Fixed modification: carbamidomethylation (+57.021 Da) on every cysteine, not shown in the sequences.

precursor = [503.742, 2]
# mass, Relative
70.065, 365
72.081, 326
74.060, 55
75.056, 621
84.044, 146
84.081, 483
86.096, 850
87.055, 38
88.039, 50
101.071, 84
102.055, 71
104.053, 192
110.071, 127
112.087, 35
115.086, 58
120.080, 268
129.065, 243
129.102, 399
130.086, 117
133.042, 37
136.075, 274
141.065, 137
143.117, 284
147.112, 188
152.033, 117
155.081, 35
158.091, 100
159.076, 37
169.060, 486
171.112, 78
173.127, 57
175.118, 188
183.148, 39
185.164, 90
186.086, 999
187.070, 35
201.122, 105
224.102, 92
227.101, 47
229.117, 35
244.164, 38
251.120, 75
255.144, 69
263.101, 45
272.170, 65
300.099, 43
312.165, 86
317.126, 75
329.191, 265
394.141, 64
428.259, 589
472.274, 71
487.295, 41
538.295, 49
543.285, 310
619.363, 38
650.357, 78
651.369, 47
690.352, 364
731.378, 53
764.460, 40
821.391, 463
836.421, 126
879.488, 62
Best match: GQMFDVGPR, confident, 99%
Modifications: none
Intensity explained: 51%
Bond coverage: 7 of 8
From protein: Mitogen-activated protein kinase (MAPK3, A0A671UCI2)
Measured neutral mass: 1005.469 Da
Peak identities: 70.065 [imm. P]; 72.081 [imm. V]; 84.044 [imm. Q-NH3]; 88.039 [imm. D]; 101.071 [imm. Q]; 104.053 [imm. M]; 112.087 [imm. R-NH3]; 120.080 [imm. F]; 155.081 [internal GP]; 158.091 [a2]; 169.060 [b2-NH3]; 175.118 [y1]; 186.086 [b2]; 255.144 [y2-NH3]; 263.101 [internal FD]; 272.170 [y2]; 300.099 [b3-NH3]; 312.165 [y3-NH3]; 317.126 [b3]; 329.191 [y3]; 394.141 [internal MFD]; 428.259 [y4]; 543.285 [y5]; 690.352 [y6]; 821.391 [y7]

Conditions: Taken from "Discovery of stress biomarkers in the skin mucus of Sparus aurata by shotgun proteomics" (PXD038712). Sample: Sparus aurata. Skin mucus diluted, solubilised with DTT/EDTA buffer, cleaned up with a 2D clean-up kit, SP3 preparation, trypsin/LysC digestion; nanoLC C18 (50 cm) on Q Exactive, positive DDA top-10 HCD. Sample conditions: material: skin mucus; treatment: hypoxia. The proteins had been digested by trypsin. Which instrument? Q Exactive.